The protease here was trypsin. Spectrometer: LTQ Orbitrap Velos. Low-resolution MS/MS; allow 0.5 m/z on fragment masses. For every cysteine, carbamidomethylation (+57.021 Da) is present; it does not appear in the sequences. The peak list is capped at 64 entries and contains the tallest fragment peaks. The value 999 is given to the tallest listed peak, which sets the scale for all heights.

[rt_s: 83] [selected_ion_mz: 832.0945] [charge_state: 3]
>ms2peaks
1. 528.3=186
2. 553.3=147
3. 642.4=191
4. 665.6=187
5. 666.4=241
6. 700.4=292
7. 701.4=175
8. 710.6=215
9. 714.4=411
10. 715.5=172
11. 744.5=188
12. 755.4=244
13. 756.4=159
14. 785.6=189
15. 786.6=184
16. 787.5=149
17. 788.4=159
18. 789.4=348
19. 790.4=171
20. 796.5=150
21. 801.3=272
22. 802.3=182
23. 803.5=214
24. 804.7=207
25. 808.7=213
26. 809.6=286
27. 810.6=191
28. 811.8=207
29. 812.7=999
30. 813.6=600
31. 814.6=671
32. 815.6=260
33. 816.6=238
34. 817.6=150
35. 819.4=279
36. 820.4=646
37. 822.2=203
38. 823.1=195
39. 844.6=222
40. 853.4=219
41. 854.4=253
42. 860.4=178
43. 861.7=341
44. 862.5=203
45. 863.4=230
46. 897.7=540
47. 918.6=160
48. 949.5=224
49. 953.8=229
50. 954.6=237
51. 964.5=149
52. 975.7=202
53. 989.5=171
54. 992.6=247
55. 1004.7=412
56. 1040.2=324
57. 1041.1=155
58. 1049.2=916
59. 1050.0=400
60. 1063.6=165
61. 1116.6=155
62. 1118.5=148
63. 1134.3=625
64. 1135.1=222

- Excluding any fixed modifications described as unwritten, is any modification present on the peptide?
  No modifications to list.

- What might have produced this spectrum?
  QVGMATLAVPIHSAEEAFNPNAVK, 99%

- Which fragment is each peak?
  y5 (528.3) | y6 (642.4) | y7 (789.4) | y7 iso1 (790.4) | y15 2+ (812.7) | y8 (860.4) | y17 2+ (897.7) | y9 (989.5) | y19 2+ (1004.7) | y20 2+ (1040.2) | b11-H2O (1063.6) | y10 (1118.5) | y22 2+ (1134.3)

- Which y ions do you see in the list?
  y5, y6, y7, y8, y9, y10, y15, y17, y19, y20 and y22.

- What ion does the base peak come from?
  Ion y15 2+ is the peak at m/z 812.7: the last 15 residues (PIHSAEEAFNPNAVK), charge 2+.

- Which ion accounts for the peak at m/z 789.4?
  The peak at m/z 789.4 is the ion y7, which here means the last 7 residues (FNPNAVK), charge 1+.

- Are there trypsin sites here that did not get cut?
  None present.